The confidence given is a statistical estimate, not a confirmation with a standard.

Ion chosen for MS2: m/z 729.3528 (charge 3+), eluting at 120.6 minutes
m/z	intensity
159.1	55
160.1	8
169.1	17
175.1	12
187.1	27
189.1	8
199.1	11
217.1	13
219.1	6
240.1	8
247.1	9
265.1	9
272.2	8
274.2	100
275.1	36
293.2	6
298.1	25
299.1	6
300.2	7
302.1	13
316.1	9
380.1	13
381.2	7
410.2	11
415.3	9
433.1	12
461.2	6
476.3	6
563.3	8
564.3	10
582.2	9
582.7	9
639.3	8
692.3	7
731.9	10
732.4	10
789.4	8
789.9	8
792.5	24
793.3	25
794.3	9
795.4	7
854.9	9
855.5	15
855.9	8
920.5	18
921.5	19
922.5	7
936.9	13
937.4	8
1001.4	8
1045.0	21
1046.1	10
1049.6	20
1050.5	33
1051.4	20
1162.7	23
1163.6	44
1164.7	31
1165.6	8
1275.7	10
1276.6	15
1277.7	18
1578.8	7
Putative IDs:
* VSEYMDWILEKTQSSDVR	0.99
Modifications: none
Chemical formula: C95H148N24O33S
Monoisotopic mass: 2185.0361 Da
Mass error: +0.2 ppm
Intensity explained: 41%
Cleavages seen: 14 of 17
From protein: Plasma kallikrein (Klkb1, P26262)
Location: 614-631
Taxon: Mus musculus
Observed mass: 2185.037 Da
Order not fixed by the main ion series: V1-S2, T12-Q13, S15-D16
Marked peaks:
159.1	imm(W)
169.1	b2-H2O
175.1	y1
187.1	b2
240.1	b4 2+
274.2	y2
298.1	b3-H2O
316.1	b3
461.2	b4-H2O
476.3	y4
563.3	y5
582.2	a5 or y10 2+
731.9	y12 2+
789.4	y13 2+
792.5	y7
854.9	y14 2+
920.5	y8
1049.6	y9
1162.7	y10
1275.7	y11

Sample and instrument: Biological source: Mus musculus. The digest was prepared with trypsin. The fragment scans are low resolution (about ±0.5 m/z).